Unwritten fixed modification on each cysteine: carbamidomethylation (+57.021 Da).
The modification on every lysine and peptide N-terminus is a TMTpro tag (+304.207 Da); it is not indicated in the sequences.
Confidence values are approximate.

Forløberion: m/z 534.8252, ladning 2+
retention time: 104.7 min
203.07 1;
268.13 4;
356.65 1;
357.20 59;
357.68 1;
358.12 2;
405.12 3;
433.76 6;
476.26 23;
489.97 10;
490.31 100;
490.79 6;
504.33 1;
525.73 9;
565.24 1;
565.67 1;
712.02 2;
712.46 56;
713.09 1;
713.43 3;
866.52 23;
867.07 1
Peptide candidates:
- IFFPGLA (confidence 98%)
Modifications: only the fixed ones
Chemical formula: C48[13C]7H82N8[15N]2O11
Error: +1.7 ppm
Measured neutral mass: 1067.636 Da
Residues the ladder does not order: I1-F3, P4-G5, L6-A7
Identified fragments:
203.07,y2
357.20,y4
525.73,precursor-H2O++
712.46,b3
866.52,b5

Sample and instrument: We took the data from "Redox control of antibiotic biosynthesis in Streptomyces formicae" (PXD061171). Species of origin: Streptomyces formicae. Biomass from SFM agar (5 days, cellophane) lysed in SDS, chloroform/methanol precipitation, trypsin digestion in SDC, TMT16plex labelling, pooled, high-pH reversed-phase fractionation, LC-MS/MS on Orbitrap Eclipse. Sample details: material: whole-cell biomass; medium: SFM agar; time: 5 days growth. Proteolysis was carried out with trypsin. Peptides were fragmented with CID and the spectra were recorded on Orbitrap Eclipse. MS2 resolution: low (0.5 m/z tolerance).